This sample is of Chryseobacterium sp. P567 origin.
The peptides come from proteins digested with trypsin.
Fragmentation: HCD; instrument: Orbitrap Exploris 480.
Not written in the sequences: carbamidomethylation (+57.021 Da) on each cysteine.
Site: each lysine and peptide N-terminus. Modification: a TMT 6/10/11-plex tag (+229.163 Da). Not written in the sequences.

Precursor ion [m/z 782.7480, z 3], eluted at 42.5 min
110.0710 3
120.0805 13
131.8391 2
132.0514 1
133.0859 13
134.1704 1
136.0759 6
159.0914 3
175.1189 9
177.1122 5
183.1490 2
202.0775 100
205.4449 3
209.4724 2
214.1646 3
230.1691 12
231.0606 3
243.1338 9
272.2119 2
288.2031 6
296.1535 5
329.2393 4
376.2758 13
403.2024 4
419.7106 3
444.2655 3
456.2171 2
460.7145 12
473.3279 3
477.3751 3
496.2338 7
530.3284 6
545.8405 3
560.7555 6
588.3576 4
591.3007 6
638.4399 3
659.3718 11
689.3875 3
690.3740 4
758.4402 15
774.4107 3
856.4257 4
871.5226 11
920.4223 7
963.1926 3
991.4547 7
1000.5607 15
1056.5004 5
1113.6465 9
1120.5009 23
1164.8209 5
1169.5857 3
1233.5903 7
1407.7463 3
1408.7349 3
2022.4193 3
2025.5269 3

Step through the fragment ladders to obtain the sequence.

The precursor has m/z 782.7480 and charge 3+, which gives a neutral mass of 2345.222 Da.

Reading from the C-terminal end, the y series starts at water plus a proton (19.018):
y1 175.1189: +156.1011 = R
y2 288.2031: +113.0842 = L/I
y4 530.3284: +242.1253 = perhaps E + L/I (order unknown)
y5 659.3718: +129.0434 = E
y6 758.4402: +99.0684 = V
y7 871.5226: +113.0824 = L/I
y8 1000.5607: +129.0381 = E
y9 1113.6465: +113.0858 = L/I
Going from the last y ion to the whole peptide (MH+): 1232.58 = an open gap

b ladder, starting at 1.007 for a proton, read from the N-terminus:
b1 329.2393: +328.2320 = V with the terminal +229.16
b2 444.2655: +115.0262 = D
b3 591.3007: +147.0352 = M(+15.99)
b4 690.3740: +99.0733 = V
b6 920.4223: +230.0483 = perhaps D + D
b7 991.4547: +71.0324 = A
b8 1120.5009: +129.0462 = E
b9 1233.5903: +113.0894 = L/I

Partial sequence: VDM[Oxidation]V<gap 230.0483>AELLELVE<gap 242.1253>LR. L = Leu or Ile.

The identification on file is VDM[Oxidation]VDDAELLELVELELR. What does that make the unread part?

230.0483 = DD (calculated 230.054)
242.1253 = LE (calculated 242.127)
Its calculated mass is 2345.224 Da, and the precursor gives 2345.222.

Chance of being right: 0.99
Marked peaks: 175.1189 = y1, 230.1691 = whole tag, 288.2031 = y2, 329.2393 = b1, 444.2655 = b2, 530.3284 = y4, 591.3007 = b3, 659.3718 = y5, 690.3740 = b4, 758.4402 = y6, 856.4257 = b6-CH4SO, 871.5226 = y7, 920.4223 = b6, 991.4547 = b7, 1000.5607 = y8, 1056.5004 = b8-CH4SO, 1113.6465 = y9, 1120.5009 = b8, 1169.5857 = b9-CH4SO, 1233.5903 = b9